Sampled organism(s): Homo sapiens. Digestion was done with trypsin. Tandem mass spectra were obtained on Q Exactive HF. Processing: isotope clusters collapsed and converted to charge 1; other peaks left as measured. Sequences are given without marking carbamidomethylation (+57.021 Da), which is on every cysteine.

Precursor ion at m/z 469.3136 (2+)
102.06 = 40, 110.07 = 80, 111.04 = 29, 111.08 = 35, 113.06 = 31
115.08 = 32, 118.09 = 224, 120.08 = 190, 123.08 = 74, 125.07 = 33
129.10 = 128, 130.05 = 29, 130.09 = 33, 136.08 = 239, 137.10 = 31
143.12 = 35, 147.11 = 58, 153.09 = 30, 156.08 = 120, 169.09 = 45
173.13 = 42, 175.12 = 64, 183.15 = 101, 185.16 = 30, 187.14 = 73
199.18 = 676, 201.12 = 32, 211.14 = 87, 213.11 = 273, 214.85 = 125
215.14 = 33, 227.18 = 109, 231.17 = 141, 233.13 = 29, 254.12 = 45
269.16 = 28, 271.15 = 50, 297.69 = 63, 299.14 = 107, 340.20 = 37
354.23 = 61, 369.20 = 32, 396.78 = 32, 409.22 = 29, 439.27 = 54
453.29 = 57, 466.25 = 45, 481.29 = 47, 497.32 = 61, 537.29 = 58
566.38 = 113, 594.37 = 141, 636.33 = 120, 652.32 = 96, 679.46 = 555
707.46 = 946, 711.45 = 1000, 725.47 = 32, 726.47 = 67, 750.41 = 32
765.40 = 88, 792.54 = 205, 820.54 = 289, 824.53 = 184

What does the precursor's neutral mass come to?
(m/z − 1.00728) × 2 = 936.613 Da.

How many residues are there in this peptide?
It contains 8 residues.

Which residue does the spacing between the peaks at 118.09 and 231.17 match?
The distance between the peaks is 113.08, which fits the residue mass of leucine or isoleucine (L/I), 113.08.

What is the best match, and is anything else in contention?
{"LINRPIIV": 0.95}

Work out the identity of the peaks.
[(118.09, "y1"), (231.17, "y2"), (711.45, "y6"), (824.53, "y7"), (227.18, "b2"), (497.32, "b4"), (594.37, "b5"), (297.69, "b5^2"), (707.46, "b6"), (354.23, "b6^2"), (820.54, "b7"), (199.18, "a2"), (566.38, "a5"), (679.46, "a6"), (792.54, "a7"), (183.15, "internal-PI-CO"), (211.14, "internal-PI"), (271.15, "internal-NR"), (481.29, "internal-INRP")]

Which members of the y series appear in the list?
y1, y2, y6 and y7.

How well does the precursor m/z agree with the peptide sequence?
Using the theoretical m/z of 469.3133, one obtains an error of +0.7 ppm.

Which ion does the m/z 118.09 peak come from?
It is y1 at m/z 118.09: the last residue (V), charge 1+.

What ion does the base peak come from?
The ion y6 gives the peak at m/z 711.45; it corresponds to the last 6 residues (NRPIIV), charge 1+.